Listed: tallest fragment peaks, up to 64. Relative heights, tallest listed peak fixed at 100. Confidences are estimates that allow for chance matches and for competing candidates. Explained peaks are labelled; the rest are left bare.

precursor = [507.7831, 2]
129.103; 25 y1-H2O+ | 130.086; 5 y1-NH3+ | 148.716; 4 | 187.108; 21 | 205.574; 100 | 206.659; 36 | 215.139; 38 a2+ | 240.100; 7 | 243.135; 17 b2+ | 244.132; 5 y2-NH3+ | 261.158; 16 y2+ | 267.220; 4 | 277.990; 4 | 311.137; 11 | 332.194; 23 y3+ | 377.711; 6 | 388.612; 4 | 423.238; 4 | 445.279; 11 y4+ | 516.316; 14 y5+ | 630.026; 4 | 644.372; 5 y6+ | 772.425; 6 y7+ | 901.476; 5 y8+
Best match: IEQQALANK
Probability correct: 99%
Modifications: none | Precursor mass error: +1.1 ppm | Matched intensity: 45% | Backbone bonds with an ion: 7 of 8 | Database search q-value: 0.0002 | From protein: Type 2 DNA topoisomerase 6 subunit A (top6A, Q8U0K9) | Protein positions: 353-361 | Organism: Pyrococcus furiosus | Order taken from the database: N8-K9

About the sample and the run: Sample origin: Pyrococcus furiosus. Sample details: strain: HisOnly; material: His-tag affinity eluate from cell lysate; genotype: plasmid expressing 6xHis-tag only; treatment: pulldown bait: His-tag only (control); time: 12 hours growth; medium: half-strength SME with yeast extract, peptone, pyruvate; setting: 95 °C, anaerobic. Peptides were generated by digestion with trypsin. The instrument in this experiment was Q Exactive HF.